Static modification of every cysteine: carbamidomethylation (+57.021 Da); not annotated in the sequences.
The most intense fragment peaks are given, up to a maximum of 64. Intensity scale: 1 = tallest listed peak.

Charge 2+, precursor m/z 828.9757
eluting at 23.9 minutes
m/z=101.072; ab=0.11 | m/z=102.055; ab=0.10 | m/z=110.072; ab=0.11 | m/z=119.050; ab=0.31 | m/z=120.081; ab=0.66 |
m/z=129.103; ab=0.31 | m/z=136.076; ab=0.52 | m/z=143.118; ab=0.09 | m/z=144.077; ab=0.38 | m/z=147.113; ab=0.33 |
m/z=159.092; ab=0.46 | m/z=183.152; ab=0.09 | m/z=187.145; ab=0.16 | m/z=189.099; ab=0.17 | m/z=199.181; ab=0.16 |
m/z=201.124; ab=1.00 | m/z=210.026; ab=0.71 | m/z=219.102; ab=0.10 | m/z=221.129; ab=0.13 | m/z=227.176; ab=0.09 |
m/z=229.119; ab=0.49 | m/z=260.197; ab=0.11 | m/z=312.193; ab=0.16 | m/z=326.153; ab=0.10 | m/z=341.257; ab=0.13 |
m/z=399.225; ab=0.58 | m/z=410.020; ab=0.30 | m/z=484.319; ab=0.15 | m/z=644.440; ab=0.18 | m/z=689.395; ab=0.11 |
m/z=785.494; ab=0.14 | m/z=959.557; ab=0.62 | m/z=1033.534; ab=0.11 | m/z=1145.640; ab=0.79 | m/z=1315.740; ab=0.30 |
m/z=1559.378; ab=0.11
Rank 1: DILGLWWEALSIIK [0.99]
Modified residues: none
Molecular formula: C81H125N17O20
Mass error: +4.9 ppm
Explained intensity: 53%
Backbone bonds with an ion: 8 of 13
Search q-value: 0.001
Source protein: Plasmodium RESA N-terminal domain-containing protein (PF3D7_0831300, C0H4Z6)
Ions assigned:
m/z=101.072; ab=0.11; label=? | m/z=102.055; ab=0.10; label=immonium E | m/z=110.072; ab=0.11; label=? | m/z=119.050; ab=0.31; label=? | m/z=120.081; ab=0.66; label=? |
m/z=129.103; ab=0.31; label=y1-H2O | m/z=136.076; ab=0.52; label=? | m/z=143.118; ab=0.09; label=? | m/z=144.077; ab=0.38; label=? | m/z=147.113; ab=0.33; label=y1 |
m/z=159.092; ab=0.46; label=immonium W | m/z=183.152; ab=0.09; label=? | m/z=187.145; ab=0.16; label=? | m/z=189.099; ab=0.17; label=? | m/z=199.181; ab=0.16; label=int. IL-CO |
m/z=201.124; ab=1.00; label=a2 | m/z=210.026; ab=0.71; label=? | m/z=219.102; ab=0.10; label=? | m/z=221.129; ab=0.13; label=? | m/z=227.176; ab=0.09; label=int. IL |
m/z=229.119; ab=0.49; label=b2 | m/z=260.197; ab=0.11; label=y2 | m/z=312.193; ab=0.16; label=? | m/z=326.153; ab=0.10; label=? | m/z=341.257; ab=0.13; label=? |
m/z=399.225; ab=0.58; label=b4 | m/z=410.020; ab=0.30; label=? | m/z=484.319; ab=0.15; label=? | m/z=644.440; ab=0.18; label=y6 | m/z=689.395; ab=0.11; label=? |
m/z=785.494; ab=0.14; label=? | m/z=959.557; ab=0.62; label=y8 | m/z=1033.534; ab=0.11; label=? | m/z=1145.640; ab=0.79; label=y9 | m/z=1315.740; ab=0.30; label=y11 |
m/z=1559.378; ab=0.11; label=?

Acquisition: The sample was sourced from Plasmodium falciparum 3D7. The study characterizes histone post-translational modifications in Plasmodium falciparum gametocytes across development. Histones were extracted from early (day 4, stage II), middle (day 8, stage III-IV) and late (day 12, stage V) gametocytes and analysed by mass spectrometry. Conditions of this sample: strain: 3D7; material: gametocytes; extract: acid-extracted histones, in-gel digest. The protein sample was treated with trypsin for digestion. Instrument | Q Exactive Plus.